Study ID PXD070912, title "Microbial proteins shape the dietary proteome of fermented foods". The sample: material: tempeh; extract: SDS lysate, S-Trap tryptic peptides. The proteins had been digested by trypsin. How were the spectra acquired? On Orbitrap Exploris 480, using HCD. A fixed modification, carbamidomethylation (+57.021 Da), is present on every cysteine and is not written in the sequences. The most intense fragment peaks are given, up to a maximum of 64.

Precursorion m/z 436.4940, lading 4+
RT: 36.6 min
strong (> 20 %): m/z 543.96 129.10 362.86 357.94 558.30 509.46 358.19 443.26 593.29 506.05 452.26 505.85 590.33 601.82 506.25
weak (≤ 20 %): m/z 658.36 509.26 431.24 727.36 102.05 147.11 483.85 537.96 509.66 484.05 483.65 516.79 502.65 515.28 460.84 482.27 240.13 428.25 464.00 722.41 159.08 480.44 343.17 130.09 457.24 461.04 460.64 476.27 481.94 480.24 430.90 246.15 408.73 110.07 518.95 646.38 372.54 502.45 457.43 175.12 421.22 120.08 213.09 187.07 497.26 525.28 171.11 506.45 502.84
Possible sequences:
- IGEKLSPDEKEKIEK 99%
Mods: none
Chemical formula: C76H131N19O27
Precursor error: +0.4 ppm
Share of listed intensity explained: 42%
Observed mass: 1741.947 Da
Annotation: imm. E (102.05), y1-H2O (129.10), y1-NH3 (130.09), y1 (147.11), b2 (171.11), y9+++ (372.54), b4 (428.25), y7-H2O++ (443.26), y7++ (452.26), y12+++ (481.94), y12+++ iso1 (482.27), int(EKEK) (515.28), y14+++ (543.96), y9++ (558.30), y10++ (601.82), y5 (646.38), y11++ (658.36), y12++ (722.41), int(PDEKEK) (727.36)